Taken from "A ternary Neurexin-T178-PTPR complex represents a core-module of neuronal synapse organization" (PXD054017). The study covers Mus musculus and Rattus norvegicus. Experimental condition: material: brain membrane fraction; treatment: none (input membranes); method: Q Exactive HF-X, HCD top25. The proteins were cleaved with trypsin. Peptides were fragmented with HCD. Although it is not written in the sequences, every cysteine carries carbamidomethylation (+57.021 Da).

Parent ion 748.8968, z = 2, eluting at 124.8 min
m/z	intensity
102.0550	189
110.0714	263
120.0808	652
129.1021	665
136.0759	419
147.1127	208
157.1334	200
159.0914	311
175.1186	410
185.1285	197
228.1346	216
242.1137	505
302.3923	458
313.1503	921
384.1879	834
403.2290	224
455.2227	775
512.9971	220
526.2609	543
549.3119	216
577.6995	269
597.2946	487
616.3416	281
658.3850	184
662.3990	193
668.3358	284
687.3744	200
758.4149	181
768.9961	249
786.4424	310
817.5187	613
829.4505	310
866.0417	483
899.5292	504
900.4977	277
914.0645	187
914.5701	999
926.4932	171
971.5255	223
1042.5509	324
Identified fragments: {"y1+": 147.1127, "y5+": 403.2290, "y8+": 616.3416, "y9+": 687.3744, "y10+": 758.4149, "y11+": 829.4505, "y12+": 900.4977, "y13+": 971.5255, "b3+": 242.1137, "b4+": 313.1503, "b5+": 384.1879, "b6+": 455.2227, "b7+": 526.2609, "b8+": 597.2946, "b9+": 668.3358, "y1-H2O+": 129.1021}
Best candidate: (+27.99)-AAAAAAAAAAAAAAAGAAGK
Estimated confidence: 0.90
Modified residues: formylation on the N-terminus
Theoretical neutral mass: 1495.7743 Da
Backbone bonds with an ion: 12 of 19
From protein: Solute carrier family 12 member 2 (Slc12a2, P55012)
Location: 90-109
Taxon: Mus musculus
Order not shown by the fragments: A1-A3, G16-G19